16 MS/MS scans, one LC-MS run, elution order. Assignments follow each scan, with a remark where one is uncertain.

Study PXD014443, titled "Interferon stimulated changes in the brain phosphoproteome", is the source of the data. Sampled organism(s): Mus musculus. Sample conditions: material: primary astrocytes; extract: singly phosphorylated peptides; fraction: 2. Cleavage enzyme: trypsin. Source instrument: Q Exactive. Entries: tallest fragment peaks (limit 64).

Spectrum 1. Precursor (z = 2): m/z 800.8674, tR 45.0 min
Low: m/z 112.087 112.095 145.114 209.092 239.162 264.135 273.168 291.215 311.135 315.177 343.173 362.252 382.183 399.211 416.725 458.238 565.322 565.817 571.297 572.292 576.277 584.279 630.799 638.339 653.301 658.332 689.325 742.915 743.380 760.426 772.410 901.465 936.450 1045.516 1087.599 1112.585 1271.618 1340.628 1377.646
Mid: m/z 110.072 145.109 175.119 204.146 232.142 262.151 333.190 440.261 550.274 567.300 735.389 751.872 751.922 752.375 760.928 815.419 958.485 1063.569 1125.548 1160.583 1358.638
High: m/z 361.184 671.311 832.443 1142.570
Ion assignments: {"y1": 175.12, "y2": 262.15, "y3": 399.21, "y5": 567.30, "y6": 638.34, "y7": 735.39, "y8": 832.44, "y8++": 416.73, "b1": 232.14, "b2": 361.18, "b3": 458.24, "y3-NH3": 382.18, "y5-NH3": 550.27, "y8-NH3": 815.42, "y9-H3PO4": 901.47, "y10-H3PO4": 958.49, "y11-H3PO4": 1045.52, "y12-H3PO4": 1142.57, "y13-H3PO4": 1271.62, "b2-H2O": 343.17, "b5-H2O": 584.28, "b6-H3PO4": 671.31, "b9-H3PO4": 936.45, "a1": 204.15, "a2": 333.19, "precursor-H3PO4++": 751.87, "internal-PPAPAH": 571.30, "imm H": 110.07, "imm R-NH3": 112.09, "whole tag": 145.11, "precursor-H3PO4++ 13C": 752.38}
Proposed sequence: (+144.10)-SEPSGS(+79.97)PPAPAHSR
Probability: 98%

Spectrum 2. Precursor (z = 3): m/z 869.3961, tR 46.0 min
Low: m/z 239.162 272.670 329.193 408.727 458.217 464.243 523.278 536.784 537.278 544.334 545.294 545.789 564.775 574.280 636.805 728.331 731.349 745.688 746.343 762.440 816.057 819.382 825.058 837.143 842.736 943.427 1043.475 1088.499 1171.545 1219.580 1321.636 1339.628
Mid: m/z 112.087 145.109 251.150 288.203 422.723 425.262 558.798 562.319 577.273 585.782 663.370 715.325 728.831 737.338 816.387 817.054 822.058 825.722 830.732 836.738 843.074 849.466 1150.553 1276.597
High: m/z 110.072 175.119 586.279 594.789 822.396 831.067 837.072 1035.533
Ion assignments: {"y1": 175.12, "y2": 288.20, "y3": 425.26, "y4": 562.32, "y5": 663.37, "y6": 762.44, "y7": 849.47, "y9": 1035.53, "y10": 1150.55, "b5++": 422.72, "b7++": 537.28, "b8++": 594.79, "y4-NH3": 545.29, "y11-H3PO4": 1219.58, "b8-NH3": 1171.55, "b8-H2O++": 585.78, "b8-NH3++": 586.28, "b9-NH3++": 636.81, "b11-H3PO4++": 737.34, "precursor-H3PO4+++": 836.74, "internal-HI": 251.15, "imm H": 110.07, "imm R-NH3": 112.09, "whole tag": 145.11, "precursor-H3PO4+++ 13C": 837.07}
Proposed sequence: (+144.10)-ERREEQTDTS(+79.97)DGESVTHHIR
Probability: 75%
Could also be: (+144.10)-ERREEQTDT(+79.97)SDGESVTHHIR (20%)
Localization is not certain.

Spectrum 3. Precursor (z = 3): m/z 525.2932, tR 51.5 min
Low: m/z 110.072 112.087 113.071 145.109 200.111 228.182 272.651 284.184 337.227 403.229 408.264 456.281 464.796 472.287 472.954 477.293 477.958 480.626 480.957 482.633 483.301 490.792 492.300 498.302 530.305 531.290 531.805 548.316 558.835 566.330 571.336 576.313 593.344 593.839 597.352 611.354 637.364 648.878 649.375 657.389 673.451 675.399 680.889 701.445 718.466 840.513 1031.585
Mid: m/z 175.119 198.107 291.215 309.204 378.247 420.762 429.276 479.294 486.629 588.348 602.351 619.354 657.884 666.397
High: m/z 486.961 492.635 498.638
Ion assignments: {"y1": 291.22, "y2": 378.25, "y3": 479.29, "b5": 701.45, "b6++": 429.28, "b7++": 464.80, "y4-H3PO4": 548.32, "y5-H3PO4": 619.35, "y9-H3PO4++": 531.81, "b4-NH3": 571.34, "b6-NH3": 840.51, "b6-NH3++": 420.76, "b7-NH3++": 456.28, "b10-H3PO4++": 593.34, "a5": 673.45, "precursor-H3PO4+++": 492.64, "imm R-NH3": 112.09, "whole tag": 145.11}
Proposed sequence: (+144.10)-RLSSLRAS(+79.97)TSK(+144.10)
Probability: 95%

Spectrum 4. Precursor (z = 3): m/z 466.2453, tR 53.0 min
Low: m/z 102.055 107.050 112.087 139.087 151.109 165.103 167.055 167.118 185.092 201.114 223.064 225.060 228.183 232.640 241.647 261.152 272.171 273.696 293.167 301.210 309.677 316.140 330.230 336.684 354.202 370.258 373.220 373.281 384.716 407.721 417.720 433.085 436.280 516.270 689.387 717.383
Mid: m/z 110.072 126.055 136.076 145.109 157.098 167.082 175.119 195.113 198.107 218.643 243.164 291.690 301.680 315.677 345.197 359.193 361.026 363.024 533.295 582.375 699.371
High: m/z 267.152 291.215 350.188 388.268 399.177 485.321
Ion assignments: {"y1": 291.22, "y2": 388.27, "y3": 485.32, "y3++": 243.16, "y4": 582.38, "y4++": 291.69, "b1": 301.21, "b1++": 151.11, "b2++": 232.64, "b3++": 316.14, "y2-H2O": 370.26, "b3-H3PO4": 533.30, "b3-H3PO4++": 267.15, "b4-H3PO4++": 315.68, "b5-H3PO4": 717.38, "b5-H3PO4++": 359.19, "b5-H2O++": 399.18, "b6-H3PO4++": 407.72, "a2": 436.28, "internal-PS-CO": 157.10, "internal-PS-H2O": 167.08, "internal-PP-CO": 167.12, "internal-PS": 185.09, "internal-PP": 195.11, "imm R-NH3": 112.09, "imm Y": 136.08, "whole tag": 145.11}
Proposed sequence: (+144.10)-RYS(+79.97)PSPPPK(+144.10)
Probability: 99%

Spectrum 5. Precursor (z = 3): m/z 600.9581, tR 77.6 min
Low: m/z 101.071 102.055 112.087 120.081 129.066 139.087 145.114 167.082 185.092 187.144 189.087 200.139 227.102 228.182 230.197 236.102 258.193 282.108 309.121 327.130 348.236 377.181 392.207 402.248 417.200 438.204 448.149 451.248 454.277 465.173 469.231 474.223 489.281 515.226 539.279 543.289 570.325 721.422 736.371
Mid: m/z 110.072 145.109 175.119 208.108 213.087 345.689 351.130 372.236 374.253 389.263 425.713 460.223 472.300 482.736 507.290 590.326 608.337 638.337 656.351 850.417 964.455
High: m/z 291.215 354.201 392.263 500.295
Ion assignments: {"y1": 291.22, "y2": 392.26, "y3": 507.29, "y4": 608.34, "y5": 721.42, "b1": 258.19, "b2": 372.24, "b3": 500.30, "y2-H2O": 374.25, "y3-H2O": 489.28, "y4-H2O": 590.33, "b5-H3PO4": 656.35, "a1": 230.20, "a3": 472.30, "internal-PD-CO": 185.09, "internal-PD": 213.09, "internal-PDN": 327.13, "imm Q": 101.07, "whole tag": 145.11}
Proposed sequence: (+144.10)-LNQSS(+79.97)PDNLTDTK(+144.10)
Probability: 85%
Could also be: (+144.10)-LNQS(+79.97)SPDNLTDTK(+144.10) (10%)
Localization is not certain.

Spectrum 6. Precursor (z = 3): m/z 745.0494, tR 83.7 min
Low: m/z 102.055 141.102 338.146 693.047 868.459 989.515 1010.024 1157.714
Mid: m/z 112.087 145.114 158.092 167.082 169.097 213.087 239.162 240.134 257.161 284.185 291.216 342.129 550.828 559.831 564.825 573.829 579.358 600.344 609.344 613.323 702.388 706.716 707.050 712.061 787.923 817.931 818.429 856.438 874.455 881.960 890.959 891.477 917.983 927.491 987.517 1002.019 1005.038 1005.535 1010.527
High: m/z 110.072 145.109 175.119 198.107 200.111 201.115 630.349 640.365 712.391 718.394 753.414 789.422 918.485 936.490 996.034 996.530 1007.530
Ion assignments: {"y1": 175.12, "y6": 702.39, "y7": 789.42, "y8": 936.49, "y9": 1007.53, "y10++": 640.37, "y12++": 753.41, "y1-NH3": 158.09, "y2-NH3": 257.16, "y8-H2O": 918.49, "y9-H2O": 989.52, "y13-H3PO4++": 787.92, "y15-H3PO4++": 917.98, "b4-H3PO4": 630.35, "b6-H3PO4": 856.44, "b7-H3PO4++": 564.83, "b8-H3PO4++": 600.34, "b12-H3PO4++": 817.93, "b13-H3PO4++": 881.96, "precursor-H3PO4+++": 712.39, "imm E": 102.06, "imm R-NH3": 112.09, "whole tag": 145.11, "b12-H3PO4++ 13C": 818.43}
Proposed sequence: (+144.10)-RPYS(+79.97)PEK(+144.10)AFSSNQVVR
Probability: 99%

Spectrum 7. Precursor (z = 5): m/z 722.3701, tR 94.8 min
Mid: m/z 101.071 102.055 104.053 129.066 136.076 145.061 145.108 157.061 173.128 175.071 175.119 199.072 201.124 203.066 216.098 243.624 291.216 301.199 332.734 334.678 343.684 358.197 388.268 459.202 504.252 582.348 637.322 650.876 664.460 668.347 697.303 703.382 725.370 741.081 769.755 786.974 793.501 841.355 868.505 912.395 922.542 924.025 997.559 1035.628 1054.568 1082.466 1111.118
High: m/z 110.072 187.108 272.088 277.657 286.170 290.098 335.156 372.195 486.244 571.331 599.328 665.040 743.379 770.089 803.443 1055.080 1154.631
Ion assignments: {"y1": 291.22, "y3": 664.46, "y3++": 332.73, "y4": 793.50, "y5": 922.54, "y6": 1035.63, "y7++": 582.35, "y8++": 650.88, "y9++": 786.97, "y10++": 868.51, "y12+++": 665.04, "y13++": 1054.57, "y13+++": 703.38, "y14++": 1111.12, "y14+++": 741.08, "y15++": 1154.63, "y15+++": 770.09, "b5": 697.30, "b7": 841.36, "b8": 912.40, "y11-NH3++": 924.03, "b4-H3PO4": 486.24, "b5-H3PO4": 599.33, "b7-H3PO4": 743.38, "internal-GA": 129.07, "internal-SG": 145.06, "internal-SS-H2O": 157.06, "internal-IS-CO": 173.13, "internal-SS": 175.07, "internal-VS": 187.11, "internal-IS": 201.12, "internal-SD": 203.07, "internal-SGA": 216.10, "internal-SSD-H2O": 272.09, "internal-SSD": 290.10, "imm Q": 101.07, "imm E": 102.06, "imm H": 110.07, "imm Y": 136.08, "whole tag": 145.11}
Proposed sequence: (+144.10)-TGS(+79.97)NISGASSDVSLDEQYK(+144.10)HQLEETK(+144.10)K(+144.10)
Probability: 75%
Could also be: (+144.10)-T(+79.97)GSNISGASSDVSLDEQYK(+144.10)HQLEETK(+144.10)K(+144.10) (10%)
Localization is not certain.

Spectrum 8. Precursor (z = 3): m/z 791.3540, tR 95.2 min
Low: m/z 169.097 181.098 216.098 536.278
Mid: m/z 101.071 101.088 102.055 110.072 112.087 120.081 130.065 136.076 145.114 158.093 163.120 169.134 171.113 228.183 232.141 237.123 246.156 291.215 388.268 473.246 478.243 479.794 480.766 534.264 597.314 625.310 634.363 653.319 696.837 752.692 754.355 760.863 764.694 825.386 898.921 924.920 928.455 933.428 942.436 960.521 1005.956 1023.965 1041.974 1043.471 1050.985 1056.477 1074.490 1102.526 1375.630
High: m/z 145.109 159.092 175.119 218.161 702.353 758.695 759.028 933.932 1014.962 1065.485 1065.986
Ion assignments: {"y1": 175.12, "y2": 232.14, "y5": 534.26, "y7": 702.35, "y9++": 473.25, "y12++": 653.32, "y13++": 696.84, "y14++": 760.86, "y15++": 825.39, "y16++": 898.92, "b1": 246.16, "y1-NH3": 158.09, "y9-NH3": 928.46, "y11-NH3": 1102.53, "y13-NH3": 1375.63, "y17-H3PO4++": 933.43, "y18-H3PO4++": 1014.96, "b3-H3PO4": 478.24, "b4-H3PO4": 625.31, "b5-H3PO4": 754.36, "a1": 218.16, "precursor-H3PO4+++": 758.70, "internal-PA": 169.10, "internal-QS": 216.10, "imm Q": 101.07, "imm E": 102.06, "imm R-NH3": 112.09, "imm F": 120.08, "imm Y": 136.08, "imm W": 159.09, "whole tag": 145.11, "precursor-H3PO4+++ 13C": 759.03, "y17-H3PO4++ 13C": 933.93}
Proposed sequence: (+144.10)-TYS(+79.97)FEQSWSSSRPASQSGR
Probability: 98%

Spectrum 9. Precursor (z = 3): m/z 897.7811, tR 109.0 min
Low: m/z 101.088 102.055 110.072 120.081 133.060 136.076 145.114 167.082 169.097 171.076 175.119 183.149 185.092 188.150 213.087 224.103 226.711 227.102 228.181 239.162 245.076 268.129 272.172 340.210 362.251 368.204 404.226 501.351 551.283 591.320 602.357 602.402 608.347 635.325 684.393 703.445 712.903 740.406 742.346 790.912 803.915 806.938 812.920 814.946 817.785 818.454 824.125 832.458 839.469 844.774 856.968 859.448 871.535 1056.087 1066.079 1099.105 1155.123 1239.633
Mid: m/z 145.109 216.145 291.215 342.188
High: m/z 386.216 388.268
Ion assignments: {"y1": 291.22, "y2": 388.27, "y3": 501.35, "y4": 602.40, "y5": 703.45, "y7": 871.54, "b1": 216.15, "b3": 404.23, "y12-H3PO4++": 684.39, "y13-H3PO4++": 712.90, "y15-H3PO4++": 806.94, "b3-H2O": 386.22, "a1": 188.15, "internal-SP-H2O": 167.08, "internal-PA": 169.10, "internal-SP": 185.09, "whole tag": 145.11}
Proposed sequence: (+144.10)-ATSPS(+79.97)TLVSTGPSSRS(+79.97)PATTLPK(+144.10)
Probability: 35%
Could also be: (+144.10)-ATSPST(+79.97)LVSTGPSSRS(+79.97)PATTLPK(+144.10) (25%); (+144.10)-ATS(+79.97)PSTLVSTGPSSRS(+79.97)PATTLPK(+144.10) (10%); (+144.10)-ATSPS(+79.97)TLVSTGPSS(+79.97)RSPATTLPK(+144.10) (5%)
Localization is not certain.

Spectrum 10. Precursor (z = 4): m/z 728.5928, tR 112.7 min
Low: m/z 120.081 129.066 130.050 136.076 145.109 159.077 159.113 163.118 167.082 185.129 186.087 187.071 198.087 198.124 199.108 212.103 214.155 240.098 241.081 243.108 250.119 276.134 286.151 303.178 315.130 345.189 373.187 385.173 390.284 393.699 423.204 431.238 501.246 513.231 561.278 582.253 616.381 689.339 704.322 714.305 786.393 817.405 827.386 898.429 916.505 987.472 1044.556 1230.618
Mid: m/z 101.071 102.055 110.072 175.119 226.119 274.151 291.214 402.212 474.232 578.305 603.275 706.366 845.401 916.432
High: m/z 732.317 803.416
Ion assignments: {"y1": 175.12, "y2": 303.18, "y3": 431.24, "y4": 578.31, "y5": 706.37, "y6": 803.42, "y6++": 402.21, "y7": 916.51, "y8": 1044.56, "y10": 1230.62, "b1": 274.15, "b2": 345.19, "b3": 474.23, "b4": 603.28, "b5": 732.32, "b6": 845.40, "b7": 916.43, "b8": 987.47, "y2-NH3": 286.15, "y4-NH3": 561.28, "y5-NH3": 689.34, "y6-NH3": 786.39, "y6-NH3++": 393.70, "b5-H2O": 714.31, "b6-H2O": 827.39, "b7-H2O": 898.43, "a5": 704.32, "a6": 817.41, "internal-AS": 159.08, "internal-LA": 185.13, "internal-GQ": 186.09, "internal-GE": 187.07, "internal-PQ-CO": 198.12, "internal-PT": 199.11, "internal-PQ": 226.12, "internal-GGQ": 243.11, "internal-QF": 276.13, "internal-GEQ": 315.13, "internal-PQF": 373.19, "internal-PTGE": 385.17, "internal-PQFQ": 501.25, "internal-PTGEQ": 513.23, "imm Q": 101.07, "imm E": 102.06, "imm F": 120.08, "whole tag": 145.11}
Proposed sequence: (+144.10)-EAEEELAASGGQS(+79.97)PTGEQIPQFQQR
Probability: 65%
Could also be: (+144.10)-EAEEELAAS(+79.97)GGQSPTGEQIPQFQQR (15%); (+144.10)-EAEEELAASGGQSPT(+79.97)GEQIPQFQQR (10%)
Localization is not certain.

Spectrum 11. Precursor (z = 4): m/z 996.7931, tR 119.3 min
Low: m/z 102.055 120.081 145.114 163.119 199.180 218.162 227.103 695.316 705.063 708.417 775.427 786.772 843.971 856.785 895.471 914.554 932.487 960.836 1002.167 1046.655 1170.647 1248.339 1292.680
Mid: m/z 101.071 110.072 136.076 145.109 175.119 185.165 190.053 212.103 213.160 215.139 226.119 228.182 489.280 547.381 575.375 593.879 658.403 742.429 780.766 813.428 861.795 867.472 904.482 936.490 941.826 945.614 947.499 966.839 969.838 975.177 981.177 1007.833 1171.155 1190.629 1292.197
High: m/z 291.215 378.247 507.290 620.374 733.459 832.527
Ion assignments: {"y1": 291.22, "y2": 378.25, "y3": 507.29, "y4": 620.37, "y5": 733.46, "y6": 832.53, "y7": 945.61, "y8": 1046.66, "b3": 575.38, "b6": 914.55, "b7++": 593.88, "b8++": 658.40, "b11++": 843.97, "b17+++": 813.43, "y3-H2O": 489.28, "b17-H3PO4++": 1170.65, "b19-H3PO4++": 1292.20, "a1": 218.16, "a3": 547.38, "internal-IV-CO": 185.17, "internal-IV": 213.16, "internal-TI": 215.14, "imm Q": 101.07, "imm E": 102.06, "whole tag": 145.11, "b17-H3PO4++ 13C": 1171.16}
Proposed sequence: (+144.10)-TGK(+144.10)PLEK(+144.10)ENQESLRS(+79.97)LDENQETIVLLESK(+144.10)
Probability: 50%
Could also be: (+144.10)-TGK(+144.10)PLEK(+144.10)ENQES(+79.97)LRSLDENQETIVLLESK(+144.10) (40%)
Localization is not certain.

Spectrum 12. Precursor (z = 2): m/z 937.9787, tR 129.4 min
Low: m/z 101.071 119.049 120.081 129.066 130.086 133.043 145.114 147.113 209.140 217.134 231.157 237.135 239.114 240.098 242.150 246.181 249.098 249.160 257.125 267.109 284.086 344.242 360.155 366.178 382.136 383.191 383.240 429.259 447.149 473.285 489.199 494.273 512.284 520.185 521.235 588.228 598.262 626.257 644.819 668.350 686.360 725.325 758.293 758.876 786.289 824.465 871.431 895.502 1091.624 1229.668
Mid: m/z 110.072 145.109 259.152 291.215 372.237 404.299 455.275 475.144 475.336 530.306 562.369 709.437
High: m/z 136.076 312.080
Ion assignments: {"y1": 291.22, "y2": 404.30, "y3": 475.34, "y4": 562.37, "y5": 709.44, "y6": 824.47, "y7": 895.50, "y9": 1091.62, "b1": 259.15, "b2": 372.24, "b3": 473.29, "b4": 530.31, "b3-H2O": 455.28, "b6-H3PO4": 686.36, "a1": 231.16, "a2": 344.24, "internal-PVAD": 383.19, "imm F": 120.08, "whole tag": 145.11}
Proposed sequence: (+144.10)-NITGSS(+79.97)PVADFSAIK(+144.10)
Probability: 75%
Could also be: (+144.10)-NITGS(+79.97)SPVADFSAIK(+144.10) (25%)
Localization is not certain.

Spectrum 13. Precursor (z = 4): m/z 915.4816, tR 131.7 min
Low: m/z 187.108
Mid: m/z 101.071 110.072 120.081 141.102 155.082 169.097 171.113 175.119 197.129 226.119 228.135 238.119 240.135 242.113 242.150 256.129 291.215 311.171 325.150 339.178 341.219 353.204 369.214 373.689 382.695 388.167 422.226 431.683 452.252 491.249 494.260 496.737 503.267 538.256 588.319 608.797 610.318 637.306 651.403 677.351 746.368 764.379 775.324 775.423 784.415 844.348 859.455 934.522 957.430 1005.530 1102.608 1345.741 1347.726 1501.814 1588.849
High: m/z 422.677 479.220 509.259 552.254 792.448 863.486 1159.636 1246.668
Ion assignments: {"y1": 175.12, "y7": 792.45, "y8": 863.49, "y9": 934.52, "y11": 1102.61, "y12": 1159.64, "y13": 1246.67, "y14": 1345.74, "y16": 1501.81, "y17": 1588.85, "b2": 353.20, "b6": 775.32, "b6++": 388.17, "b7++": 431.68, "b9++": 552.25, "b10++": 608.80, "b11++": 637.31, "y7-NH3": 775.42, "b3-H3PO4": 422.23, "b4-H3PO4": 509.26, "b6-H3PO4": 677.35, "b6-H3PO4++": 339.18, "b7-H3PO4": 764.38, "b7-H2O": 844.35, "b7-H3PO4++": 382.70, "b7-H2O++": 422.68, "b8-H2O": 957.43, "b8-H2O++": 479.22, "b9-H3PO4": 1005.53, "b9-H3PO4++": 503.27, "b11-H3PO4++": 588.32, "internal-PA-CO": 141.10, "internal-PG": 155.08, "internal-PA": 169.10, "internal-LG": 171.11, "internal-VS": 187.11, "internal-GPA": 226.12, "internal-GAV": 228.14, "internal-SPA-H2O": 238.12, "internal-PAA": 240.14, "internal-SPG": 242.11, "internal-LQ": 242.15, "internal-SPA": 256.13, "internal-PAAA": 311.17, "internal-LGAV": 341.22, "internal-PASL": 369.21, "imm Q": 101.07, "imm H": 110.07}
Proposed sequence: (+144.10)-AHS(+79.97)SPASLQLGAVSPGTLTASGVVSGPAAAPAAQHLR
Probability: 50%
Could also be: (+144.10)-AHSS(+79.97)PASLQLGAVSPGTLTASGVVSGPAAAPAAQHLR (50%)
Localization is not certain.

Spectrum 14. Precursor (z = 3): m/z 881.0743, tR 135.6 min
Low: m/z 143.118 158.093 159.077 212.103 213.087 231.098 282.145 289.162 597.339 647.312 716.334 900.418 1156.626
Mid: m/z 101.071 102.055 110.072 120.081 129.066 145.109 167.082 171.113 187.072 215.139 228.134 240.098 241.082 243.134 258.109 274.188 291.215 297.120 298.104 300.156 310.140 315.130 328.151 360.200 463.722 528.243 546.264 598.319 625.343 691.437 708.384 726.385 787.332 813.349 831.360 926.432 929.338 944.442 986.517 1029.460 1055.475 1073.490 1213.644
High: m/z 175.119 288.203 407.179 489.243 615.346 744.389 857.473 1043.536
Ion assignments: {"y1": 175.12, "y2": 288.20, "y5": 615.35, "y6": 744.39, "y7": 857.47, "y8": 986.52, "y9": 1043.54, "y10": 1156.63, "y11": 1213.64, "b2": 289.16, "b3": 360.20, "b4": 489.24, "b5": 546.26, "b6": 647.31, "b8": 929.34, "y1-NH3": 158.09, "y5-H2O": 597.34, "y5-NH3": 598.32, "y6-H2O": 726.39, "b7-H3PO4": 716.33, "b8-H3PO4": 831.36, "b9-H3PO4": 944.44, "b10-H3PO4": 1073.49, "internal-GL-CO": 143.12, "internal-SA": 159.08, "internal-GL": 171.11, "internal-EG": 187.07, "internal-TE-H2O": 213.09, "internal-LE-CO": 215.14, "internal-GLG": 228.13, "internal-TE": 231.10, "internal-EQ-H2O": 240.10, "internal-LE": 243.13, "internal-EQ": 258.11, "internal-EGL-H2O": 282.15, "internal-QEG-H2O": 297.12, "internal-EGL": 300.16, "internal-EPT-H2O": 310.14, "internal-QEG": 315.13, "internal-EPT": 328.15, "imm Q": 101.07, "imm E": 102.06, "whole tag": 145.11}
Proposed sequence: (+144.10)-GSAEGTS(+79.97)DLEQEGLGEIEPTEIR
Probability: 95%

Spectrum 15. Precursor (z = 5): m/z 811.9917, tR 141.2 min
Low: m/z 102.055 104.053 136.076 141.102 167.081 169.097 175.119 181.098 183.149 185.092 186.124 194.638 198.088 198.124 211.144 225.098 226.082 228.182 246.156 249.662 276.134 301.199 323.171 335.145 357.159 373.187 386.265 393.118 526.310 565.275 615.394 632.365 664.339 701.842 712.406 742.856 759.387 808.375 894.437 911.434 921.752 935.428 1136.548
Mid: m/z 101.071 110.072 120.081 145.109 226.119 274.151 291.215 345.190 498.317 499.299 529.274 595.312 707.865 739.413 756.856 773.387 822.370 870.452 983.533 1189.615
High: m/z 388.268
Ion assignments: {"y1": 291.22, "y2": 388.27, "y2++": 194.64, "y4": 615.39, "b1": 274.15, "b2": 345.19, "b4": 529.27, "b6": 739.41, "b7": 870.45, "b8": 983.53, "b12++": 756.86, "b13++": 822.37, "y2-NH3++": 186.12, "y3-H2O": 498.32, "y3-NH3": 499.30, "y5-NH3": 712.41, "b10-H3PO4": 1189.62, "b10-H3PO4++": 595.31, "b12-H3PO4++": 707.87, "b13-H3PO4++": 773.39, "a1": 246.16, "internal-AP-CO": 141.10, "internal-PS-H2O": 167.08, "internal-AP": 169.10, "internal-PL-CO": 183.15, "internal-PS": 185.09, "internal-PQ-CO": 198.12, "internal-PL": 211.14, "internal-PQ": 226.12, "internal-QF": 276.13, "internal-PPQ": 323.17, "internal-PQM": 357.16, "internal-PQF": 373.19, "internal-S(+79.97)PQ": 393.12, "internal-PPQQN": 565.28, "internal-PPQQNV": 664.34, "imm Q": 101.07, "imm E": 102.06, "imm M": 104.05, "imm H": 110.07, "imm F": 120.08, "whole tag": 145.11}
Proposed sequence: (+144.10)-EAPSPLMIHS(+79.97)PQMPQFQSLTHQS(+79.97)PPQQNVQPK(+144.10)
Probability: 70%
Could also be: (+144.10)-EAPSPLMIHS(+79.97)PQMPQFQS(+79.97)LTHQSPPQQNVQPK(+144.10) (15%); (+144.10)-EAPSPLMIHS(+79.97)PQMPQFQSLT(+79.97)HQSPPQQNVQPK(+144.10) (10%)
Localization is not certain.

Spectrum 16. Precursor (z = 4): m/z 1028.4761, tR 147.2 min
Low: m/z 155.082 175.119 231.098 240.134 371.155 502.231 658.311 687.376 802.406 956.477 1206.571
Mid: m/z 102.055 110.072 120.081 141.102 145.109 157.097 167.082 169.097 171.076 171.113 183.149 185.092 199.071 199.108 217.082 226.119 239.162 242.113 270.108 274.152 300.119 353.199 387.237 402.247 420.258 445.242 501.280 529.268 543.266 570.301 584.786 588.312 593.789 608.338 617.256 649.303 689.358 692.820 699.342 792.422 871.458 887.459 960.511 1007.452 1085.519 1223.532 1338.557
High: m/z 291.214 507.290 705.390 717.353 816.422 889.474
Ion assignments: {"y1": 291.21, "y2": 420.26, "y3": 507.29, "y4": 608.34, "y5": 705.39, "y5++": 353.20, "y6": 792.42, "y7": 889.47, "y7++": 445.24, "y8": 960.51, "b1": 274.15, "b2": 387.24, "b3": 501.28, "b4": 588.31, "b5": 717.35, "b6": 816.42, "b7": 887.46, "y2-H2O": 402.25, "y5-H2O": 687.38, "y7-H2O": 871.46, "b4-H2O": 570.30, "b5-H2O": 699.34, "b8-H3PO4": 956.48, "b9-H3PO4": 1085.52, "a5": 689.36, "internal-AP-CO": 141.10, "internal-PS-CO": 157.10, "internal-PS-H2O": 167.08, "internal-AP": 169.10, "internal-VA": 171.11, "internal-PS": 185.09, "internal-SE-H2O": 199.07, "internal-PT": 199.11, "internal-SE": 217.08, "internal-PQ": 226.12, "internal-ET": 231.10, "internal-PQFE": 502.23, "internal-PQFED": 617.26, "imm E": 102.06, "imm F": 120.08, "whole tag": 145.11}
Proposed sequence: (+144.10)-ELNSEVAS(+79.97)ETESTVDSEFSRPQFEDLAPSPTSEK(+144.10)
Probability: 90%
Could also be: (+144.10)-ELNSEVASET(+79.97)ESTVDSEFSRPQFEDLAPSPTSEK(+144.10) (5%)
Localization is not certain.